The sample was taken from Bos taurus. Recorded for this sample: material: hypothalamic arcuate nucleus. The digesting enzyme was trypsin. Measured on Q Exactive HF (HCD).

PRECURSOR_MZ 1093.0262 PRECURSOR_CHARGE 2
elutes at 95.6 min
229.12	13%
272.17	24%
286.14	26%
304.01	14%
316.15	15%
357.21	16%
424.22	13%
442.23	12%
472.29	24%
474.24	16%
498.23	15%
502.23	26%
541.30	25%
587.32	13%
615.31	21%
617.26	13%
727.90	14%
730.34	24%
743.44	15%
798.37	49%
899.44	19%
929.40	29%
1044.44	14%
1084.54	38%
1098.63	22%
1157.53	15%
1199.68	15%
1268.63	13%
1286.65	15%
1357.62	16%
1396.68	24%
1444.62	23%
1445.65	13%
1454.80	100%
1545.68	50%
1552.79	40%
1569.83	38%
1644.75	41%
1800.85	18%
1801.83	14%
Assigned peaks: b2 = 229.12; b3 = 286.14; internal-GVVT = 357.21; b5-H2O = 424.22; b5 = 442.23; b6 = 541.30; y6 = 798.37; y7 = 929.40; y8 = 1044.44; y9 = 1157.53; y11 = 1357.62; y12 = 1444.62; y13 = 1545.68; y14 = 1644.75; y16 = 1800.85
Assignment: VEGVGVVTSAELDMPFYEDK - 0.99
Chemical formula: C97H149N21O34S
Matched intensity: 38%
Bond coverage: 12 of 19
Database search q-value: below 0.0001
From protein: Microtubule-associated protein (MAP2, F1MEW3)
Stretches of unproven order: V1-E2, A10-E11, P15-K20